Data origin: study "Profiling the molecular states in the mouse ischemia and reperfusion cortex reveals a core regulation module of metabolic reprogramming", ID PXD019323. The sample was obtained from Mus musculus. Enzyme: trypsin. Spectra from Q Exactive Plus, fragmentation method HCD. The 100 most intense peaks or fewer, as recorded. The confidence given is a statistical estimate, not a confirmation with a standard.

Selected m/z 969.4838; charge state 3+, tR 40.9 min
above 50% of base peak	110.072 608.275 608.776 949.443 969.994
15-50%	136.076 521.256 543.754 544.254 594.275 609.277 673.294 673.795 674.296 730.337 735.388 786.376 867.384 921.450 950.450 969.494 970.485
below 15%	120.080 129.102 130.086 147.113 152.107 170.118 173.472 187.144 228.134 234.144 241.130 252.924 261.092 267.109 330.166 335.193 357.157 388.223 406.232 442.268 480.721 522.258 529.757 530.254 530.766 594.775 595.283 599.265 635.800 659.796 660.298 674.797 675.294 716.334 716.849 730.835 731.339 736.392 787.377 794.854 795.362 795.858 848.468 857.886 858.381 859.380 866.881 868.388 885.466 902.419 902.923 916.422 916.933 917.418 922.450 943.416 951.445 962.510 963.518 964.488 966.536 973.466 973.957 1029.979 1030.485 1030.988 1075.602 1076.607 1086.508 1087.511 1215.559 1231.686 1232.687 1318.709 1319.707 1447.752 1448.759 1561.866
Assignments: 110.072 [immonium H], 129.102 [y(1)-H2O], 130.086 [y(1)-NH3], 136.076 [immonium Y], 147.113 [y(1)], 228.134 [internal-IN], 234.144 [y(2)], 241.130 [b(2)-NH3], 261.092 [internal-EM], 267.109 [internal-HE], 330.166 [internal-K(+86.04)D], 335.193 [y(3)], 388.223 [y(4)-H2O], 406.232 [y(4)], 442.268 [internal-NLK(+86.04)], 521.256 [y(5)], 522.258 [y(5) isotope], 543.754 [b(9)++], 544.254 [b(9)++ isotope], 599.265 [b(10)-H2O++], 608.275 [b(10)++], 608.776 [b(10)++ isotope], 609.277 [b(10)++ 2nd isotope], 673.294 [b(6)], 673.795 [b(11)++], 674.296 [b(11)++ isotope], 674.797 [b(11)++ 2nd isotope], 675.294 [b(11)++ 3rd isotope], 730.337 [b(12)++], 730.835 [b(12)++ isotope], 731.339 [b(12)++ 2nd isotope], 735.388 [y(6)], 736.392 [y(6) isotope], 786.376 [b(7)], 787.377 [b(7) isotope], 794.854 [b(13)++], 795.362 [b(13)++ isotope], 795.858 [b(13)++ 2nd isotope], 848.468 [y(7)], 857.886 [b(15)-H2O++], 858.381 [b(15)-H2O++ isotope], 866.881 [b(15)++], 867.384 [b(15)++ isotope], 916.422 [b(16)++], 921.450 [a(8)], 922.450 [a(8) isotope], 949.443 [b(8)], 950.450 [b(8) isotope], 951.445 [b(8) 2nd isotope], 962.510 [y(8)], 963.518 [y(8) isotope], 1029.979 [b(18)++], 1030.485 [b(18)++ isotope], 1030.988 [b(18)++ 2nd isotope], 1075.602 [y(9)], 1076.607 [y(9) isotope], 1086.508 [b(9)], 1087.511 [b(9) isotope], 1215.559 [b(10)], 1231.686 [y(11)], 1232.687 [y(11) isotope], 1318.709 [y(12)], 1319.707 [y(12) isotope], 1447.752 [y(13)], 1448.759 [y(13) isotope]
Possible peptides:
1. TREGNDLYHEMIESGVINLK(+86.04)DATSK (confidence 0.90)
Modifications: hydroxyisobutyrylation on K20; Chemical formula: C123H200N34O45S; Calculated monoisotopic mass: 2905.4128 Da; Matched intensity: 73%; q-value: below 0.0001; From protein: ATP synthase F(1) complex catalytic subunit beta, mitochondrial (Atp5f1b, P56480); Organism: Mus musculus